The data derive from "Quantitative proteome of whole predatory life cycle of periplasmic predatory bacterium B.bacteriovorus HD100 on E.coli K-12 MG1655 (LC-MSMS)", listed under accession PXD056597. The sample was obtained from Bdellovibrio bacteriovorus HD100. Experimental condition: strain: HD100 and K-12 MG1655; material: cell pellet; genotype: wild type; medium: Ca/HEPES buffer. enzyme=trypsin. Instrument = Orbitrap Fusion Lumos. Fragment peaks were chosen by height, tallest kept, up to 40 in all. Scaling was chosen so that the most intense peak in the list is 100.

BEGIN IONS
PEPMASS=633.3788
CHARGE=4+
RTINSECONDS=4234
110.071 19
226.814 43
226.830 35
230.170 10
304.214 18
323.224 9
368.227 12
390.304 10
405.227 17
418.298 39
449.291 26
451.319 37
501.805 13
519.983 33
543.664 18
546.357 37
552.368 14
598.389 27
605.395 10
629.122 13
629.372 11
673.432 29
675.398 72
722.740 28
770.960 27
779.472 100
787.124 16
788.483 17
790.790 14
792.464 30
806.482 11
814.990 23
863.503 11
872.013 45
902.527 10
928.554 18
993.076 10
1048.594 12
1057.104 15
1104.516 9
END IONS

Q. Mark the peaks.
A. y2++ +K(tmtpro)R at 304.214 | y8++ at 673.432 | y8+++ at 449.291 | y10++ +PD at 779.472 | y10+++ at 519.983 | y11++ +A at 814.990 | y11+++ at 543.664 | y12++ +N at 872.013 | y13++ +L at 928.554 | y14++ +E at 993.076 | y15++ +Q at 1057.104 | b1 +(tmtpro)-L at 418.298 | b2 +Q at 546.357 | b3 +E at 675.398 | b4 +L at 788.483 | b5 +N at 902.527 | y10-NH3++ at 770.960 | y11-NH3++ at 806.482 | y12-NH3++ at 863.503 | y15-NH3++ at 1048.594 | a1 at 390.304 | prec-NH3++++ at 629.122 | prec-NH3++++ isotope at 629.372

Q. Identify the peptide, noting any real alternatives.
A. (tmtpro)-LQELNAPDIIIRNEK(tmtpro)R [very strong]

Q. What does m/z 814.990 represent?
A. m/z 814.990 corresponds to y11++, i.e. the last 11 residues (APDIIIRNEKR), charge 2+.

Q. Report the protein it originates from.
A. DNA-directed RNA polymerase subunit beta' (rpoC, Q6MJ10), residues 282 to 297.

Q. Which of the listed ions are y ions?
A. y2, y8, y10, y11, y12, y13, y14 and y15.

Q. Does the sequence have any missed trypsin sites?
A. No cut occurred after R12 and K15, so the count is 2.